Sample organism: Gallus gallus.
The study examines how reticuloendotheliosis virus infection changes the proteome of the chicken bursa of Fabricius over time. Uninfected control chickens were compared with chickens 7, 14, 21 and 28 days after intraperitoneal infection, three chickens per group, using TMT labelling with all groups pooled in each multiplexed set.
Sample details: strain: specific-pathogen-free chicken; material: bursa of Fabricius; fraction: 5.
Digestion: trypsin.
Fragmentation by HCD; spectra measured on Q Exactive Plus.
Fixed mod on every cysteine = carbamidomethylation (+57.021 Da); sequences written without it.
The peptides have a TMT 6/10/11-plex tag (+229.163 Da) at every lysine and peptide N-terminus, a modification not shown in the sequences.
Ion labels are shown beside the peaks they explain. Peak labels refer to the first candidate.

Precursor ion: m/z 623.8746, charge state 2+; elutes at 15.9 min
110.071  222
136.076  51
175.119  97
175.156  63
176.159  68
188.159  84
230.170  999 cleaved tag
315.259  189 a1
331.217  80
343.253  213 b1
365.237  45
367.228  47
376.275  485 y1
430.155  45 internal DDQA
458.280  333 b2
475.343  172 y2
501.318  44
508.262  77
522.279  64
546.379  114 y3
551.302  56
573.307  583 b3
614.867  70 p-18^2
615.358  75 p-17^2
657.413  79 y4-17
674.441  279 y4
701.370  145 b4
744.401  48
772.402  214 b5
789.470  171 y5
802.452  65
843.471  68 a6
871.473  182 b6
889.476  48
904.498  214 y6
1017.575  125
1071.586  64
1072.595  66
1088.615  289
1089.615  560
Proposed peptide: IDDQAVK
Confidence in the match: firm, 99%
Mods: only the fixed ones
Theoretical neutral mass: 1245.7334 Da
Error: +1.0 ppm
Backbone bonds with an ion: 6 of 6
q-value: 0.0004
Protein: Ubiquitin carboxyl-terminal hydrolase 10 (USP10, Q5ZJN4)
Neutral mass: 1245.735 Da